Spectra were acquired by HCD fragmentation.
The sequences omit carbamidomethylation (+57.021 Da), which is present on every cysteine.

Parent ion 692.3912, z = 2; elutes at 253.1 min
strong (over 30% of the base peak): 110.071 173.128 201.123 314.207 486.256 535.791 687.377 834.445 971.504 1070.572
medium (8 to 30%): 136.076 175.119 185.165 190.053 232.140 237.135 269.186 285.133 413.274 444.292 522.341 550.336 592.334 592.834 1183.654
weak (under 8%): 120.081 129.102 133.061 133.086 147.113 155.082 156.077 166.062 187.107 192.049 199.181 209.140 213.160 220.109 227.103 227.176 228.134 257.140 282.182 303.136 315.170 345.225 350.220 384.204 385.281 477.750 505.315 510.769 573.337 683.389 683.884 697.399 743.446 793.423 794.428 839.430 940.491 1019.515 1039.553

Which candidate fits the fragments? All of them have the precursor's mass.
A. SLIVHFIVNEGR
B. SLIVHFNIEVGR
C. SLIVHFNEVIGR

C

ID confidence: secure, 99%
Fragment ions: 175.119 (y1+), 232.140 (y2+), 345.225 (y3+), 444.292 (y4+), 573.337 (y5+), 687.377 (y6+), 834.445 (y7+), 971.504 (y8+), 486.256 (y8++), 1070.572 (y9+), 535.791 (y9++), 1183.654 (y10+), 592.334 (y10++), 201.123 (b2+), 314.207 (b3+), 413.274 (b4+), 550.336 (b5+), 697.399 (b6+), 940.491 (b8+), 1039.553 (b9+), 794.428 (b7-NH3+), 173.128 (a2+), 385.281 (a4+), 522.341 (a5+), 683.389 (precursor-H2O++), 683.884 (precursor-NH3++), 185.165 (int. IV-CO), 199.181 (int. LI-CO), 209.140 (int. VH-CO), 213.160 (int. IV), 227.176 (int. LI), 237.135 (int. VH), 257.140 (int. HF-CO), 285.133 (int. HF), 350.220 (int. IVH), 384.204 (int. VHF), 110.071 (H immonium), 120.081 (F immonium), 592.834 (y10++ isotope)